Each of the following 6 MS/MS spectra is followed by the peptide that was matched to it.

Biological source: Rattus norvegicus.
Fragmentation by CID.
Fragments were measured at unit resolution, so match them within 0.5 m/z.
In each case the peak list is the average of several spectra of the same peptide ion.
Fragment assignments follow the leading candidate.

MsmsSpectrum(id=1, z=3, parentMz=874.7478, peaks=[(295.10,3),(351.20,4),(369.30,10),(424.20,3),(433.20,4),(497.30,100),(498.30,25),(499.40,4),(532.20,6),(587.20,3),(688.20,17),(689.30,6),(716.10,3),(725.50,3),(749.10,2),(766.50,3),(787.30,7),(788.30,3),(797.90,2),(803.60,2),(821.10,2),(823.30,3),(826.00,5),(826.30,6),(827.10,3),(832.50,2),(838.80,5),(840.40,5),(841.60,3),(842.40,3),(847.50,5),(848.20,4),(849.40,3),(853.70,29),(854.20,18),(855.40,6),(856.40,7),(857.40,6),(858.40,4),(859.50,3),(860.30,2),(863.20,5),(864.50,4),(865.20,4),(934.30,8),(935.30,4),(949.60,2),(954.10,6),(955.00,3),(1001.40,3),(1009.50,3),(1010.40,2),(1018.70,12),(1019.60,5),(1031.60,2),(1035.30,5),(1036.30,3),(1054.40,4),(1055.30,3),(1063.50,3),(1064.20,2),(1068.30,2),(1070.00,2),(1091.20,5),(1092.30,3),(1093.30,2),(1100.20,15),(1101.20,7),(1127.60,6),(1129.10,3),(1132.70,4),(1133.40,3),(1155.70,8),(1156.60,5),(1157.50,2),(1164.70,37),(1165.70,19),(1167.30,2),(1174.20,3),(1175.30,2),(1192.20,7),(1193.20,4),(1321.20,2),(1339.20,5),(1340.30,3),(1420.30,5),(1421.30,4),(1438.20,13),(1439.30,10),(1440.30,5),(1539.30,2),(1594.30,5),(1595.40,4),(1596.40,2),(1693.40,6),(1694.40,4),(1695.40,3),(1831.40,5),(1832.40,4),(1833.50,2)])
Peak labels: 497.30 y4 | 1164.70 y20^2+ | 498.30 y4 isotope | 854.20 y7-18 | 688.20 a5 | 1100.20 y19^2+ | 1438.20 b11 | 1018.70 y18^2+ | 1439.30 b11 isotope | 1192.20 b9 | 1127.60 y10 | 954.10 y17^2+ | 863.20 b6 | 1193.20 b9 isotope | 716.10 b5 | 295.10 b2 | 587.20 b4 | 766.50 y14^2+
Sequence: FM[Oxidation]EYEM[Oxidation]DLTFVGVVGM[Oxidation]LDPPRK (near certain, 99%)
Chemical formula: C117H180N26O36S3
Monoisotopic mass: 2621.2216 Da
Protein: Sarcoplasmic/endoplasmic reticulum calcium ATPase 1 (Atp2a1, Q64578)
Protein's organism: Rattus norvegicus

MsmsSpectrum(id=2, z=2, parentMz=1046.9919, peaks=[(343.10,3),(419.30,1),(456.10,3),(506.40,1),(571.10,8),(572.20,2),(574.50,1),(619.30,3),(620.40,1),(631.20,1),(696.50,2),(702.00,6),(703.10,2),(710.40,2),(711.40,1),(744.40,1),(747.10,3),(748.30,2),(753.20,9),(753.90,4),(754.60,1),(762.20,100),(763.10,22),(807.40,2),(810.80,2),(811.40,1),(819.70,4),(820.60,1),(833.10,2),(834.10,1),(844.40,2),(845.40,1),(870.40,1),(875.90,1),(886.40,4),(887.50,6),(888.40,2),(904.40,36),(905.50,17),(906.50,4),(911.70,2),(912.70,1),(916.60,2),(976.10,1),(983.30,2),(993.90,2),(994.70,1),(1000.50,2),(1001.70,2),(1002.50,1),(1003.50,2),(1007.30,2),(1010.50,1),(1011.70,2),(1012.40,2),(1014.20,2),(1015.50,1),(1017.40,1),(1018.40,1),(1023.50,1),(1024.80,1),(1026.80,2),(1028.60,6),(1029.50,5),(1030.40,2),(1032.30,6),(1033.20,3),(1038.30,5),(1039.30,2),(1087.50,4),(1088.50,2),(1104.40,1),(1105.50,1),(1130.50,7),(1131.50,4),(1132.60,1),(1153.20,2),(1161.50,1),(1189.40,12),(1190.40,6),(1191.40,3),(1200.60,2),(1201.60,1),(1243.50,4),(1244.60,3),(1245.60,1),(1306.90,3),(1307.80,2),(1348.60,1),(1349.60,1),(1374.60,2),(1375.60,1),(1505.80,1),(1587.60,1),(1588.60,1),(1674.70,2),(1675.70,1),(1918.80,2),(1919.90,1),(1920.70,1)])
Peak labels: 762.20 y13^2+ | 904.40 y8 | 905.50 y8 isotope | 1189.40 b10 | 753.20 y13-18^2+ or y13-17^2+ | 571.10 b5 | 1130.50 y10-17 | 1190.40 b10 isotope | 886.40 y8-18 | 1131.50 y10-17 isotope | 1243.50 y11-17 | 343.10 b3 | 1244.60 y11-17 isotope | 456.10 b4 | 1374.60 y12-17 | 572.20 b5 isotope | 710.40 y6 | 1375.60 y12-17 isotope | 711.40 y6 isotope
Sequence: C[Pyro-carbamidomethyl]QALDMMISRPPGFSPFR (near certain, 99%)
Monoisotopic mass: 2091.9693 Da

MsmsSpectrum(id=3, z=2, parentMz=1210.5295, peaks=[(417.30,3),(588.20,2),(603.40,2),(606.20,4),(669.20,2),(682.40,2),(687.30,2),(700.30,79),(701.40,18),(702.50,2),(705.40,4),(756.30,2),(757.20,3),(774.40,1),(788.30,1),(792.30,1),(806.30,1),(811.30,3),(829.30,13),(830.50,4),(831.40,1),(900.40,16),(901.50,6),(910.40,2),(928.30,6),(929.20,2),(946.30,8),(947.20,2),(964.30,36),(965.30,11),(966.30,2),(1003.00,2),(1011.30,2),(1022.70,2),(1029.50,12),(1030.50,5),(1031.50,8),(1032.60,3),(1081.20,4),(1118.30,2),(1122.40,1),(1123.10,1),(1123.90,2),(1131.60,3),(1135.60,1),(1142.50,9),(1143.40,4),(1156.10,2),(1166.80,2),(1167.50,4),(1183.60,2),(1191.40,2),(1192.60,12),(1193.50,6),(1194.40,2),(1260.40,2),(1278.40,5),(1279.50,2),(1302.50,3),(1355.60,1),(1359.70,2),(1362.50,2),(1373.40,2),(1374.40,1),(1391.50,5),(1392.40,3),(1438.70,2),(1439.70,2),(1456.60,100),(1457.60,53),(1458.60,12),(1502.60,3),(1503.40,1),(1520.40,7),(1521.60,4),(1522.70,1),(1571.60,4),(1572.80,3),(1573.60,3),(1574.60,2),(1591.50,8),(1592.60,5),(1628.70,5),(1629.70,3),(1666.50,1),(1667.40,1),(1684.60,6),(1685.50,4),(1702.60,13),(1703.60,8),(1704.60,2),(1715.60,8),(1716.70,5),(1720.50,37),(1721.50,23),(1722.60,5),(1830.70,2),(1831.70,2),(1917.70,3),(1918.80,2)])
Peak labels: 1456.60 y13 | 700.30 y6 | 1457.60 y13 isotope | 1720.50 b18 | 964.30 b11 | 1721.50 b18 isotope | 701.40 y6 isotope | 900.40 y8 | 829.30 y7 | 1702.60 b18-18 | 1029.50 y9 | 965.30 b11 isotope | 1142.50 y10 | 1715.60 y16 | 1591.50 b17 | 1031.50 y20^2+ | 946.30 b11-18 | 1520.40 b16 | 901.50 y8 isotope | 1628.70 y15 | 1716.70 y16 isotope | 1030.50 y9 isotope | 1278.40 b14 | 1391.50 b15 | 1592.60 b17 isotope | 1571.60 y14 | 1143.40 y10 isotope | 1521.60 b16 isotope | 811.30 y7-18 | 1629.70 y15 isotope | 1131.60 y22^2+ | 1573.60 b17-18 | 1302.50 y11 | 1917.70 y18 | 1502.60 b16-18 | 417.30 y3 | 1392.40 b15 isotope | 947.20 b11-18 isotope | 1830.70 y17 | 1373.40 b15-18 | 1918.80 y18 isotope | 1279.50 b14 isotope | 1831.70 y17 isotope | 1574.60 b17-18 isotope | 1374.40 b15-18 isotope | 1503.40 b16-18 isotope
Sequence: ASTVGSSDSGDPGC[Carbamidomethyl]LEAEPGELER (near certain, 99%)
Chemical formula: C96H154N28O43S
Monoisotopic mass: 2419.0445 Da
Protein: Myosin phosphatase Rho-interacting protein (Mprip, Q9ERE6)
Protein's organism: Rattus norvegicus

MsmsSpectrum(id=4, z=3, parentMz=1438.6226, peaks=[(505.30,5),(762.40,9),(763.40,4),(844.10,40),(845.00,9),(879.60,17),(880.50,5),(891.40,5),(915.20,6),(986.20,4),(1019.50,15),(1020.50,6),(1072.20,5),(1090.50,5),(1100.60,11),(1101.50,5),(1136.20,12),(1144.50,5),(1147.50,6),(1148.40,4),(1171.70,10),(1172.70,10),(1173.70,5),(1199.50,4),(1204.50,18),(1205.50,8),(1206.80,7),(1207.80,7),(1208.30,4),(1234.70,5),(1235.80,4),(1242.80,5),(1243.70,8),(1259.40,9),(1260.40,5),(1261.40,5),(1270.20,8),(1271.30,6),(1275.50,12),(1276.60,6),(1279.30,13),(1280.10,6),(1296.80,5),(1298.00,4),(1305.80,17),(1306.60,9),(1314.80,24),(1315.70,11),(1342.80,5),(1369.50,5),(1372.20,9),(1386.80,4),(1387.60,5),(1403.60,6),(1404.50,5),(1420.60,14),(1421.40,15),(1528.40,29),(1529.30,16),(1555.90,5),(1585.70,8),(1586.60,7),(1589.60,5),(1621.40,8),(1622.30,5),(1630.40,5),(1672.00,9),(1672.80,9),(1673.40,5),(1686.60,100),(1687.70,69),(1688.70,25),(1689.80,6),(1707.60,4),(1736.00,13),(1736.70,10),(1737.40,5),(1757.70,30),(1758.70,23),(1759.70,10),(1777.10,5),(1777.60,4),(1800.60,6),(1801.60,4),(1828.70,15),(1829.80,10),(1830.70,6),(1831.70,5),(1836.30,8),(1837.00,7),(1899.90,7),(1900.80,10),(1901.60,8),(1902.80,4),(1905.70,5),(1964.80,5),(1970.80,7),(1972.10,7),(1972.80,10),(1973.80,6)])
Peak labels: 1686.60 y19 | 1687.70 y19 isotope | 844.10 y19^2+ or b9 | 1757.70 y20 | 1528.40 y36^2+ | 1314.80 b31^2+ | 1758.70 y20 isotope | 1204.50 y14 | 879.60 y20^2+ | 1019.50 y11 or y36^3+ | 1828.70 y21 | 1736.00 y41^2+ | 1279.30 b30^2+ | 1275.50 y15 | 1136.20 y27^2+ | 1100.60 y26^2+ | 1171.70 y28^2+ | 1829.80 y21 isotope | 1972.80 b22 | 1900.80 y44^2+ | 1259.40 b14 | 762.40 y8 | 1672.00 y39^2+ | 1372.20 y48^3+ | 1270.20 b30-18^2+ | 1585.70 y37^2+ | 1205.50 y14 isotope | 1836.30 y43^2+ | 1621.40 y38^2+ | 1243.70 b29^2+ | 1970.80 y23 | 1899.90 y22 | 1147.50 y13 | 1403.60 y16 | 1973.80 b22 isotope | 1276.60 y15 isotope | 1589.60 y18 | 1404.50 y16 isotope | 1369.50 b16-18 | 1387.60 b16 | 891.40 y9 | 1260.40 b14 isotope | 505.30 y5 | 1144.50 b13 | 1090.50 y12 | 1148.40 y13 isotope | 763.40 y8 isotope
Sequence: EAGEGAEAEGATADGAKDEAAAAAGGDAAAAPGEQAGGAGAEGAEGGESR (near certain, 99%)
Chemical formula: C169H265N55O78
Monoisotopic mass: 4312.8460 Da
Protein: Myristoylated alanine-rich C-kinase substrate (Marcks, P30009)
Protein's organism: Rattus norvegicus

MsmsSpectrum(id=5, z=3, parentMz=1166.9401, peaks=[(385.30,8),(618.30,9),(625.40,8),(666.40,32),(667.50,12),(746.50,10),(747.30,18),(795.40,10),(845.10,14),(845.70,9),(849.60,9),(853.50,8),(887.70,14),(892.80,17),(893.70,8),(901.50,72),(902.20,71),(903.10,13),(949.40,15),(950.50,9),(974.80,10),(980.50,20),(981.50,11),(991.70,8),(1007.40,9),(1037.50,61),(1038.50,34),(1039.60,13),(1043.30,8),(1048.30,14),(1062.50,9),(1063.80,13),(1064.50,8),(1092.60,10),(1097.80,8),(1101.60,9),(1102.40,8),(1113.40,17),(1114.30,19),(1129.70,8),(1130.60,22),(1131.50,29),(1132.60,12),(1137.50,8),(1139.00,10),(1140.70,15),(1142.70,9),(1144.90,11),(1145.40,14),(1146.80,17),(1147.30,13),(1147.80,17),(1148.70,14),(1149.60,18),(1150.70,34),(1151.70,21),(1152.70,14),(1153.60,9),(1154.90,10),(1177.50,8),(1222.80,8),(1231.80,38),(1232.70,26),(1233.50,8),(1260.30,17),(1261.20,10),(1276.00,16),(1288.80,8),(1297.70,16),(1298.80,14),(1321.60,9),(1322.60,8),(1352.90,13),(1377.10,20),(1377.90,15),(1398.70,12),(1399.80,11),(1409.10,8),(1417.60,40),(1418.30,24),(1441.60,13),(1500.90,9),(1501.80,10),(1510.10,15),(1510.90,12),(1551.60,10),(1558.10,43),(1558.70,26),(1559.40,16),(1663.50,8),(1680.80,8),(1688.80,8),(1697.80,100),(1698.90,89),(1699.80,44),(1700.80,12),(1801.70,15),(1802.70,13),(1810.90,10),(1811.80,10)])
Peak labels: 1697.80 y16 | 1698.90 y16 isotope | 901.50 b15^2+ | 902.20 b24^3+ | 1037.50 y10 | 1558.10 b28^2+ | 1417.60 b25^2+ | 1231.80 b21^2+ | 1038.50 y10 isotope | 1150.70 y11 | 666.40 y6 | 1151.70 y11 isotope | 980.50 y9 | 747.30 b6 | 1260.30 b22^2+ | 1276.00 y23^2+ | 1297.70 y12 | 949.40 b8 | 1048.30 y19^2+ | 845.10 b14^2+ or y23-18^3+ | 1298.80 y12 isotope | 1352.90 b24^2+ | 1063.80 y29^3+ | 1398.70 y13 | 667.50 y6 isotope | 1399.80 y13 isotope | 981.50 y9 isotope | 1092.60 b19-18^2+ | 974.80 y18^2+ | 1810.90 y17 | 795.40 y7 | 1811.80 y17 isotope | 1101.60 b19^2+ | 1062.50 b9 | 618.30 b5 | 950.50 b8 isotope | 849.60 y16^2+ | 1222.80 b21-18^2+ | 1288.80 b23^2+ | 1688.80 b14 | 1177.50 b10 | 1097.80 y20^2+ | 1680.80 y16-17 | 385.30 y3
Sequence: FYGLHESDLDKVFHLPTTTFIGGQEPALPLR (near certain, 99%)
Chemical formula: C163H244N40O46
Monoisotopic mass: 3497.7983 Da
Protein: 2-oxoglutarate dehydrogenase complex component E1 (Ogdh, Q5XI78)
Protein's organism: Rattus norvegicus

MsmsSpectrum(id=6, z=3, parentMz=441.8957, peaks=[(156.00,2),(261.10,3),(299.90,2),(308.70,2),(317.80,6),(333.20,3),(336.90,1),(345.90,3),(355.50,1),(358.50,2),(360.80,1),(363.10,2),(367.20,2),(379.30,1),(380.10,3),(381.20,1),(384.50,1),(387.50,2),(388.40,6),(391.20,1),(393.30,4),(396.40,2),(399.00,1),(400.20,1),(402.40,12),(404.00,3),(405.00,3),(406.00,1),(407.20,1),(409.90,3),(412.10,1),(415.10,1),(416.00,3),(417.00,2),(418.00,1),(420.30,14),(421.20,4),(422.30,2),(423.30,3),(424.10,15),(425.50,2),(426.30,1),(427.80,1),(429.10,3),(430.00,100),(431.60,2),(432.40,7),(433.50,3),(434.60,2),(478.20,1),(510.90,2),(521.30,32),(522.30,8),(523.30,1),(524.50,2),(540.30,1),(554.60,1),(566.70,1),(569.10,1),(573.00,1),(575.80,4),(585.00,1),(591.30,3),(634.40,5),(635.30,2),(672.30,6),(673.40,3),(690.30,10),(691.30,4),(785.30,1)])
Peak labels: 521.30 y4 | 402.40 b7^2+ | 690.30 b6 | 522.30 y4 isotope | 317.80 y5^2+ | 634.40 y5 | 691.30 b6 isotope | 345.90 b6^2+ | 635.30 y5 isotope
Sequence: AVENYLIQM[Oxidation]AR (very likely, 90%)
Chemical formula: C57H94N16O18S
Monoisotopic mass: 1322.6653 Da